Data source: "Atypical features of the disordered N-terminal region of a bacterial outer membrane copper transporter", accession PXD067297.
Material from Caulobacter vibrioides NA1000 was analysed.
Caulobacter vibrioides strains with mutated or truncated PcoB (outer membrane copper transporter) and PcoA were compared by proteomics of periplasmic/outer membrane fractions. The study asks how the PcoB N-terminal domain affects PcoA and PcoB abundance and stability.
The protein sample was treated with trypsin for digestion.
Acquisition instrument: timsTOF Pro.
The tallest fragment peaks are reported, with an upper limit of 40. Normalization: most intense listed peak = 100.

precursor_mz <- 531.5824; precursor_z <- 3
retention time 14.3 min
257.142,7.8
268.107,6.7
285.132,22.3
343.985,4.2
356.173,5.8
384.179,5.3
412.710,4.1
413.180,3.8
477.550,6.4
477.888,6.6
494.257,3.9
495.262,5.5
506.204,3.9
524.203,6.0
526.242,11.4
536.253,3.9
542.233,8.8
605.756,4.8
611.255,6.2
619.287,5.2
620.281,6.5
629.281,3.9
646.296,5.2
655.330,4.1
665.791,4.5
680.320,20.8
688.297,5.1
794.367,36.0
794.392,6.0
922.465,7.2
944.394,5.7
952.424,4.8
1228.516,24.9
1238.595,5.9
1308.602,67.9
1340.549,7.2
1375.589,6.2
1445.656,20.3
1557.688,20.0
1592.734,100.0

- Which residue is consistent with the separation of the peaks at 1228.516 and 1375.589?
  The gap equals 147.073 and corresponds to phenylalanine (F), which has a residue mass of 147.068.

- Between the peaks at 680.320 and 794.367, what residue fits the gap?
  It works out to 114.047, which fits asparagine (N) (residue mass 114.043).

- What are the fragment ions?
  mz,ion
257.14,a2
285.13,b2
356.17,b3
494.26,y4
506.20,b9-NH3^2+
542.23,b5
605.76,b11-H2O^2+
619.29,y11^2+
646.30,y12-NH3^2+
680.32,y6
688.30,b12^2+
794.37,y7
922.47,y8
1228.52,b11
1308.60,y12
1375.59,b12
1445.66,y13
1592.73,parent

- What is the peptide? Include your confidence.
    FHAGEEKNDAEFAK [99%]

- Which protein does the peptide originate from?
  Phosphoglycerate kinase (pgk, B8H4J9), residues 119 to 132.

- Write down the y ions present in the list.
  y4, y6, y7, y8, y11, y12 and y13.